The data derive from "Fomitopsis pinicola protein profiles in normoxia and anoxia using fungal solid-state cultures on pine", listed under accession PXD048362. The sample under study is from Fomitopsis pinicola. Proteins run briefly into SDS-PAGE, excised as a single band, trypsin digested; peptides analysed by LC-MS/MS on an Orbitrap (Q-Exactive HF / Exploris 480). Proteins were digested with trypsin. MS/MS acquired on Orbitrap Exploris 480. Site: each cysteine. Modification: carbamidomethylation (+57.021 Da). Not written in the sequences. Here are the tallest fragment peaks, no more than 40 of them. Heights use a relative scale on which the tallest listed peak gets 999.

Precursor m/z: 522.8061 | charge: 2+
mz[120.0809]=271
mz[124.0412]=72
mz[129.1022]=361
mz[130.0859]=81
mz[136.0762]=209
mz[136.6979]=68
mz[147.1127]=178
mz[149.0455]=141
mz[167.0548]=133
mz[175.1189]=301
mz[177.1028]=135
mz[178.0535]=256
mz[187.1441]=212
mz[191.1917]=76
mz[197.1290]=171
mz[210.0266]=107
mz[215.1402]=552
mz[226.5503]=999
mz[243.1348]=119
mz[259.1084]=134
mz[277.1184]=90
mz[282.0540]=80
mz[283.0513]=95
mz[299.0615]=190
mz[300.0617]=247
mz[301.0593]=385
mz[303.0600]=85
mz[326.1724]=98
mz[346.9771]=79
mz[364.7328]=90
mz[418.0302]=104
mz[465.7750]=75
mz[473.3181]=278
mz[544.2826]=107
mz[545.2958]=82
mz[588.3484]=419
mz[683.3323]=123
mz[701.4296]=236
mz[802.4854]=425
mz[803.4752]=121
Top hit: ELTLDGIKR (confidence 0.99)
Mods: none
Precursor error: +0.1 ppm
Matched intensity: 30%
Backbone bonds with an ion: 5 of 8
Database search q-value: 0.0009
Protein match: NADH:flavin oxidoreductase/NADH oxidase N-terminal domain-containing protein (FOMPIDRAFT_43421, S8EJL0)
Order not shown by the fragments: E1-L2, G6-K8
Fragment assignments:
y1	175.1189
a2	215.1402
b2	243.1348
b3-H2O	326.1724
y4	473.3181
y5	588.3484
y6	701.4296
y7	802.4854